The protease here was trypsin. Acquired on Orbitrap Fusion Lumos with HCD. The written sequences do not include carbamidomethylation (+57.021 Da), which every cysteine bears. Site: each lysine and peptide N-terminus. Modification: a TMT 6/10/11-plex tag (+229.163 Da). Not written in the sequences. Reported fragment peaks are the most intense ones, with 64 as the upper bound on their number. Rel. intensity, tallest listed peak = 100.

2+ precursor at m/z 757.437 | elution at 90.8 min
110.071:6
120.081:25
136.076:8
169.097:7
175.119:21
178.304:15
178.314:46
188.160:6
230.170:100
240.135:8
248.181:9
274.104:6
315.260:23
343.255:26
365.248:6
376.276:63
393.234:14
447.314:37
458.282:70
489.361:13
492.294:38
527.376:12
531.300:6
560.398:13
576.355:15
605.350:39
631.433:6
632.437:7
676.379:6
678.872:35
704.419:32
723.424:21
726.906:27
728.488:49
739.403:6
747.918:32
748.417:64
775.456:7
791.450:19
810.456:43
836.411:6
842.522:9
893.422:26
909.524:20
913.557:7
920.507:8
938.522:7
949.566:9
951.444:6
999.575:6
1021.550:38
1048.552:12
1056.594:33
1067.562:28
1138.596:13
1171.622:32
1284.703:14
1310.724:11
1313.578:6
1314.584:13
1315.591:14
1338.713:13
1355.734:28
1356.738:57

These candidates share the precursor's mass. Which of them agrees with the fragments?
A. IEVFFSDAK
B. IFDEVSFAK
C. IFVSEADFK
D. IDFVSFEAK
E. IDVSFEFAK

(D)
In terms of matched b and y ions, the counts are 6 for A, 9 for B, 4 for C, 16 for D and 11 for E.

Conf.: 99%
Fragment ions: 120.081 imm. F; 230.170 intact tag; 315.260 a1; 343.255 b1; 376.276 y1; 447.314 y2; 458.282 b2; 576.355 y3; 605.350 b3; 704.419 b4; 723.424 y4; 791.450 b5; 810.456 y5; 909.524 y6; 920.507 b6-H2O; 938.522 b6; 1056.594 y7; 1067.562 b7; 1138.596 b8; 1171.622 y8